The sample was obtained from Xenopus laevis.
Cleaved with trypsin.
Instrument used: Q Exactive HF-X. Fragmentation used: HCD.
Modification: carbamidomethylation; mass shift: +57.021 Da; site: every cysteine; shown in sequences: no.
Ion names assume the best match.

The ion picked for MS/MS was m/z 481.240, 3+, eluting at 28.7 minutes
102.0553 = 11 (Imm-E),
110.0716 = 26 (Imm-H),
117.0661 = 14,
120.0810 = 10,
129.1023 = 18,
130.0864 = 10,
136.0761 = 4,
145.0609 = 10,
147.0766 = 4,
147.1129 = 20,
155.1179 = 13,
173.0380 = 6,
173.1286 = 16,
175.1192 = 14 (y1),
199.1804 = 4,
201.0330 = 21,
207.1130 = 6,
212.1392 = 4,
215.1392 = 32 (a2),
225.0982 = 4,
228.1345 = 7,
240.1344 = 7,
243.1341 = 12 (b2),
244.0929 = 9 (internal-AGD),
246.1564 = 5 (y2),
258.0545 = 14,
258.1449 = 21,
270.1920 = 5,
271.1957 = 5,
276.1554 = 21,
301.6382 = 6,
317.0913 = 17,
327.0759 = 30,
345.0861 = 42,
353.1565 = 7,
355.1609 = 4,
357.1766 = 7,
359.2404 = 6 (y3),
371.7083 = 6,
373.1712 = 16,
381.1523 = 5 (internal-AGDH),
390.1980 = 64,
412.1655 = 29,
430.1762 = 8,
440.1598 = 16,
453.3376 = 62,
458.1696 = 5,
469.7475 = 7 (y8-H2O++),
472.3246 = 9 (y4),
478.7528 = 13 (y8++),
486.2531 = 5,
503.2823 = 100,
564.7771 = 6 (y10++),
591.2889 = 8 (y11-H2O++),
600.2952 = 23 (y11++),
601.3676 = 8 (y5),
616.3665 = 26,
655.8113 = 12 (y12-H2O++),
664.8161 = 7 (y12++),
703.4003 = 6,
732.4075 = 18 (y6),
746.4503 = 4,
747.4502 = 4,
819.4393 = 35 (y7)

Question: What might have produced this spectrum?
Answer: LEAGDHSMELLAR
Estimated probability: 0.99

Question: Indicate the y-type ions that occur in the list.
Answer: y1, y2, y3, y4, y5, y6, y7, y8, y10, y11 and y12.

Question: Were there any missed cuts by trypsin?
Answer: The peptide contains none.

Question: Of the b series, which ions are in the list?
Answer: b2.